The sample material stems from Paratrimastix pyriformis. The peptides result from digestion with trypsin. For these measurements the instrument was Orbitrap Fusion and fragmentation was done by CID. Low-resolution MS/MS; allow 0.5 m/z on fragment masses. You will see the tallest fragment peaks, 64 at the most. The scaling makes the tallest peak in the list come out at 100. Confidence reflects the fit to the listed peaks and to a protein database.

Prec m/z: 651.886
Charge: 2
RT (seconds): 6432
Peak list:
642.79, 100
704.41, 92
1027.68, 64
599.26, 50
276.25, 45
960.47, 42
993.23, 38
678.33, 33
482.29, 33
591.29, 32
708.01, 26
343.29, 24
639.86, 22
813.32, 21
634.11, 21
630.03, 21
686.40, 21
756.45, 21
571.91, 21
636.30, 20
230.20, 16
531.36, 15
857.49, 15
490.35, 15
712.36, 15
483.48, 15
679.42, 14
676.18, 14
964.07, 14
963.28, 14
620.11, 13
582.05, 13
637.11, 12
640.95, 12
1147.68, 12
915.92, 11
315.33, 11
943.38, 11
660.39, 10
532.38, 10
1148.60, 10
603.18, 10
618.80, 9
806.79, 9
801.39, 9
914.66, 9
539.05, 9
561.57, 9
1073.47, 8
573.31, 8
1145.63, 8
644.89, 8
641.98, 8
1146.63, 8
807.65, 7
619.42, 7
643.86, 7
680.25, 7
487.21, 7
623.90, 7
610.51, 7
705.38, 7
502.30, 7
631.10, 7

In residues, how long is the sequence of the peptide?
Residues: 9.

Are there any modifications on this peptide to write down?
Modified: yes (a TMT 6/10/11-plex tag on the N-terminus).

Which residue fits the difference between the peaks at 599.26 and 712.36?
The gap is 113.10, which matches leucine or isoleucine (L/I), residue mass 113.08.

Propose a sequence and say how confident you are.
[TMT6plex]-LFTLPPETR (confidence 0.99)

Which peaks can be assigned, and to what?
- 642.79: parent-H2O²⁺
- 704.41: b4
- 1027.68: b7
- 599.26: y5
- 276.25: y2
- 960.47: y8
- 591.29: b3
- 343.29: b1
- 813.32: y7
- 686.40: b4-H2O
- 490.35: b2
- 712.36: y6
- 315.33: a1
- 943.38: y8-NH3
- 801.39: b5
- 573.31: b3-H2O
- 705.38: b4 M+1
- 502.30: y4

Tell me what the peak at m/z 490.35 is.
Peak m/z 490.35 -> b2: the first 2 residues (LF), charge 1+.

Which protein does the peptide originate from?
MBL fold metallo-hydrolase (PAPYR_2316, A0ABQ8UWY1), residues 235 to 243.